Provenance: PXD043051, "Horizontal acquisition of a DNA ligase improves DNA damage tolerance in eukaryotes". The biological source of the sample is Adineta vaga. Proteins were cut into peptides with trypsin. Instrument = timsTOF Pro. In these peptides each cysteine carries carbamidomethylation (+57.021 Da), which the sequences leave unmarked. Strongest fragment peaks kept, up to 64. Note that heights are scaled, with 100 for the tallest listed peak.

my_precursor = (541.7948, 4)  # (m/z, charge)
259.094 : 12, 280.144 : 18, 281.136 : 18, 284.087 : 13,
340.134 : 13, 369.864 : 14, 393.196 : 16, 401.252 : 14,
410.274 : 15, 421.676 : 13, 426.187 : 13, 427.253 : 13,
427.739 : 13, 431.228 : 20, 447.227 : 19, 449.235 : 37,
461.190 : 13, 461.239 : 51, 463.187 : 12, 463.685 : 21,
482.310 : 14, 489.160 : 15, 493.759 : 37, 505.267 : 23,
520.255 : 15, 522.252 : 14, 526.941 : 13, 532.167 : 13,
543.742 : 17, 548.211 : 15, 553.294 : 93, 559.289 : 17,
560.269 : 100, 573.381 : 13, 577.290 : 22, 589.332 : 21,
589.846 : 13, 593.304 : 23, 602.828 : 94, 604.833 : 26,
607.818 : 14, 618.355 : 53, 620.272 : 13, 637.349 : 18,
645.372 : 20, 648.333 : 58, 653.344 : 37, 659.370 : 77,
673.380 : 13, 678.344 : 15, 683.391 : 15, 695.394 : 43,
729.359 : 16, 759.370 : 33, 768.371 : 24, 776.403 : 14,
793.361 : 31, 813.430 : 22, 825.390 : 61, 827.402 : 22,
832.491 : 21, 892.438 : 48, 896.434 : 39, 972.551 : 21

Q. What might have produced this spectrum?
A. AIKPCILGHDVIAQAQSGTGK
How sure: 99%

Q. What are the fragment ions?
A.
m/z 280.144: y6-18(2+)
m/z 410.274: b4
m/z 427.253: b8(2+)
m/z 431.228: y5-18
m/z 449.235: y5
m/z 553.294: b10(2+)
m/z 559.289: y6-18
m/z 560.269: y6-17
m/z 577.290: y6
m/z 602.828: b11(2+)
m/z 648.333: y7
m/z 659.370: b12(2+)
m/z 683.391: b6
m/z 759.370: y8-17
m/z 972.551: b9-18

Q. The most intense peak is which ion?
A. That's y6-17 at m/z 560.269, in other words the last 6 residues (QSGTGK), charge 1+ after loss of ammonia.

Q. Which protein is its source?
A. RNA helicase (EDS130_LOCUS23447, A0A814TYV4, Adineta ricciae), residues 91 to 111; the same sequence is also encoded elsewhere (other genes: 17).

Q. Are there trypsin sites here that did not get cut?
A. Zero missed sites.

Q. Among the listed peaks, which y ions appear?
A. y5, y6 and y7.